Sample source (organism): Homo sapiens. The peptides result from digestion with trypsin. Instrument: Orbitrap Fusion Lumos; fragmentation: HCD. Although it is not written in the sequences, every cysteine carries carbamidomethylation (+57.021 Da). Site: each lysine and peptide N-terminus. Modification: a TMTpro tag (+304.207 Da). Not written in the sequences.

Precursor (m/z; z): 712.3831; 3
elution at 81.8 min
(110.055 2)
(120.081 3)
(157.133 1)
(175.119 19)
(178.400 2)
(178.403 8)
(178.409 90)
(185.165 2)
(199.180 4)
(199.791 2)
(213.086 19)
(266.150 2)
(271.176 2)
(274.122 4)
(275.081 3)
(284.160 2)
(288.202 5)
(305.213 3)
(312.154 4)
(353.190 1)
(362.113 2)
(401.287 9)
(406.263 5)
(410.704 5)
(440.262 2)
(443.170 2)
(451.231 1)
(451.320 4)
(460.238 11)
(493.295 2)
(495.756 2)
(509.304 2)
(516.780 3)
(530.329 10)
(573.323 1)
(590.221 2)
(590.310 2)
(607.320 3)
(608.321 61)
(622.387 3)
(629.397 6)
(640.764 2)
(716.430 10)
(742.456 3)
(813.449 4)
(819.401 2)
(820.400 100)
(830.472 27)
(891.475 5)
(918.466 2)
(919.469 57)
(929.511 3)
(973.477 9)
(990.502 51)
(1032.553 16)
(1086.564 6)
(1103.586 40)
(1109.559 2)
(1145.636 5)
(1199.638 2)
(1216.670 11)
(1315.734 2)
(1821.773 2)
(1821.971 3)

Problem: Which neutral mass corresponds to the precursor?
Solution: Result 2134.127 Da; calc: (m/z − 1.00728) × 3.

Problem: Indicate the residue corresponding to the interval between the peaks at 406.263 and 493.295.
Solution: Gap of 87.032 observed, consistent with residue mass 87.032 for serine (S).

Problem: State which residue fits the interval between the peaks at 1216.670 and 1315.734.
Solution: They sit 99.064 apart, and that matches valine (V) (residue mass 99.068).

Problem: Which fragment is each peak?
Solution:
ion	m/z
y1	175.119
y2	288.202
y3	401.287
y4	530.329
y5	629.397
y6	716.430
y7	830.472
y8	990.502
y8^2	495.756
y9	1103.586
y10	1216.670
y11	1315.734
b1	406.263
b2	493.295
b3	608.321
b5	820.400
b6	919.469
b7	1032.553
b8	1145.636
y2-NH3	271.176
y7-NH3	813.449
y8-NH3	973.477
y9-NH3	1086.564
y10-NH3	1199.638
b3-H2O	590.310
a6	891.475
int DP	213.086
int LC	274.122
int CN	275.081
int PDV	312.154
int CNS	362.113
tag ion	305.213

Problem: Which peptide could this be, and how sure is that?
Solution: TSDPDVILCNSVELIR (99%)

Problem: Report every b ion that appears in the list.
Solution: b1, b2, b3, b5, b6, b7 and b8.

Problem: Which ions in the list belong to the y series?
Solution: y1, y2, y3, y4, y5, y6, y7, y8, y9, y10 and y11.

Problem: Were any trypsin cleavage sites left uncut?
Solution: Zero missed sites.